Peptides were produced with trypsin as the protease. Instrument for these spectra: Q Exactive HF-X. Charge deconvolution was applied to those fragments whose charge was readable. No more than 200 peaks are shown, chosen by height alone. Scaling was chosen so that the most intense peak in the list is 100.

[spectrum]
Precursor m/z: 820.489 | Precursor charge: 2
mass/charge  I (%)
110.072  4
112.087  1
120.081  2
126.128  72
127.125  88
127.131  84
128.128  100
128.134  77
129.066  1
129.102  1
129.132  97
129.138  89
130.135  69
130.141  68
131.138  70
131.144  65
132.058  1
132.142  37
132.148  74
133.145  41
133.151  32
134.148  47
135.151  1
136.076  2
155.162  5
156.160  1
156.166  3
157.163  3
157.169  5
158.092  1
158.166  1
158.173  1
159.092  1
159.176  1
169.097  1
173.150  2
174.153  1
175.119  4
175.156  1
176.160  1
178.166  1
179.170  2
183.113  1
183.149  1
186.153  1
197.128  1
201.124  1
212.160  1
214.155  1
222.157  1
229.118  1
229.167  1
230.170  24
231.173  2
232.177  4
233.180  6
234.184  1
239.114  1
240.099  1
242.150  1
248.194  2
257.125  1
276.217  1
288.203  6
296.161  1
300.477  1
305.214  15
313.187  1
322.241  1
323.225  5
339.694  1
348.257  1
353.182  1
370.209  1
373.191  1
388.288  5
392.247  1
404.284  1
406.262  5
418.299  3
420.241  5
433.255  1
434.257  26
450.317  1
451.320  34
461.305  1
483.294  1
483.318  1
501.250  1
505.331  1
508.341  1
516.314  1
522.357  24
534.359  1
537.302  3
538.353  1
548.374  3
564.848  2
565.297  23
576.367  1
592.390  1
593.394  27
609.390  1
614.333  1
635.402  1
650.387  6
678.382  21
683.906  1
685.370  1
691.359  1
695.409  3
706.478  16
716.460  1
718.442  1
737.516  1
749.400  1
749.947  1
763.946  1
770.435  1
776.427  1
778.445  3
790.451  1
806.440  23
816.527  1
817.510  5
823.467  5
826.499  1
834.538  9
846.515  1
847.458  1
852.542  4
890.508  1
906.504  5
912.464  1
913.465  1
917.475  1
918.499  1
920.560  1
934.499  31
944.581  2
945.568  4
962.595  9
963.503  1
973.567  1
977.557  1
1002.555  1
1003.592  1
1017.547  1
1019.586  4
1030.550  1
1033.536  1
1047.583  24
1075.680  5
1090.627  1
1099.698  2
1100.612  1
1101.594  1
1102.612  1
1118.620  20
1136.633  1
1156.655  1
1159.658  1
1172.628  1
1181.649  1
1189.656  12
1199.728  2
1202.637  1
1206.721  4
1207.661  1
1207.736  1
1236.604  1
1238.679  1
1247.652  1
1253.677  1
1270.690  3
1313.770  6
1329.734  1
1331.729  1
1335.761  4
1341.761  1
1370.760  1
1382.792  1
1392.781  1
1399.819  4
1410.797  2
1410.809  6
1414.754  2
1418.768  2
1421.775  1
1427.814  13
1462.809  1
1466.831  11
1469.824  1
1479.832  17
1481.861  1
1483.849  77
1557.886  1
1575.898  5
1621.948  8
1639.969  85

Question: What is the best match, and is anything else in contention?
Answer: [+304.2071]-EMLQQLAAK[+304.2071] (confidence 99%)

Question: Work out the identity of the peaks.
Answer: reporter (126.128); reporter (127.125); reporter (127.131); reporter (128.128); reporter (128.134); reporter (129.132); reporter (129.138); reporter (130.135); reporter (130.141); reporter (131.138); reporter (131.144); reporter (132.142); reporter (132.148); reporter (133.145); reporter (133.151); reporter (134.148); reporter (135.151); int. LQ-CO (214.155); int. LQ (242.150); int. QQ (257.125); cleaved tag (305.214); int. QLA (313.187); int. LQQ (370.209); int. MLQ (373.191); a1 (406.262); b1 (434.257); y1 (451.320); int. LQQL (483.294); int. MLQQ (501.250); y2-NH3 (505.331); y2 (522.357); a2 (537.302); b2 (565.297); y3-NH3 (576.367); y3 (593.394); a3 (650.387); b3 (678.382); y4 (706.478); a4 (778.445); b4 (806.440); y5-NH3 (817.510); y5 (834.538); a5 (906.504); b5-NH3 (917.475); b5 (934.499); y6-NH3 (945.568); y6 (962.595); a6 (1019.586); b6-NH3 (1030.550); b6 (1047.583); y7 (1075.680); a7 (1090.627); b7-H2O (1100.612); b7-NH3 (1101.594); b7 (1118.620); b8-NH3 (1172.628); b8 (1189.656); y8 (1206.721); precursor (1639.969)

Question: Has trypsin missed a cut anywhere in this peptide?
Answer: Missed cleavages: none.

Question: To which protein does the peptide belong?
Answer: Neutral alpha-glucosidase AB (GANAB, A0A9F2RC19), residues 412 to 420.